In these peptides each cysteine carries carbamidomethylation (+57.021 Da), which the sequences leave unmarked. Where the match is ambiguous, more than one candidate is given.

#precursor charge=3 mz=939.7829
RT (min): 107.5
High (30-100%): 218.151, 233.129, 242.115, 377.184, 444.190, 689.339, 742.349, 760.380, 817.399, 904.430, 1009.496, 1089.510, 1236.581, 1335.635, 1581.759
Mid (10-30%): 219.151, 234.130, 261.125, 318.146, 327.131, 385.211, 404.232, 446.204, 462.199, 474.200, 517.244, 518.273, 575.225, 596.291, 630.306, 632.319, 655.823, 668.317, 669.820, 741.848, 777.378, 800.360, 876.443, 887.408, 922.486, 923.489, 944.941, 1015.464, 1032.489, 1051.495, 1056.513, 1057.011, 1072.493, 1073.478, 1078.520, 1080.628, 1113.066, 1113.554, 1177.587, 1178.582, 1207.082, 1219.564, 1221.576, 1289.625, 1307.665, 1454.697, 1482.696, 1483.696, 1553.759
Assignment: SGPYGMLFRPDNFVFGQSGAGNNWAK - 0.99
Mods: none | Monoisotopic mass: 2816.3129 Da | Mass error: +4.9 ppm | Matched intensity: 74% | Backbone bonds with an ion: 19 of 25 | From protein: Tubulin beta chain (A0A8R2C7A0) | Position in protein: 78-103 | Species: Bombyx mori
Fragment matches: {"y2 +AK": 218.151, "y3 +W": 404.232, "y4 +N": 518.273, "y5 +N": 632.319, "y6 +G": 689.339, "y7 +A": 760.380, "y8 +G": 817.399, "y9 +S": 904.430, "y10 +Q": 1032.489, "y11 +G": 1089.510, "y12 +F": 1236.581, "y19^2+": 1056.513, "y21^2+ +ML": 1178.582, "y22^2+ +G": 1207.082, "b3 +SGP": 242.115, "b5 +YG": 462.199, "b9": 1009.496, "b11 +PD": 1221.576, "b12 +N": 1335.635, "b12^2+": 668.317, "b13 +F": 1482.696, "b13^2+": 741.848, "b14 +V": 1581.759, "y9-NH3": 887.408, "y10-NH3": 1015.464, "y11-NH3": 1072.493, "y12-NH3": 1219.564, "b5-H2O": 444.190, "b6-H2O": 575.225, "a13": 1454.697, "a14": 1553.759, "internal-PY-CO": 233.129, "internal-PY": 261.125, "internal-GPY": 318.146, "internal-PDN": 327.131, "internal-PDNF": 474.200, "b13^2+ isotope": 742.349, "y19^2+ isotope": 1057.011, "b13 isotope": 1483.696}

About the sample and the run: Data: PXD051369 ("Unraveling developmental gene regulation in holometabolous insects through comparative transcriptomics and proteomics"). The origin of the sample is Bombyx mori. The sample: material: whole animal; time: pupa, day 3 post-pupation; stage: pupa. Proteolysis was carried out with trypsin. Mass spectrometer: Orbitrap Exploris 480. Fragmentation method: HCD.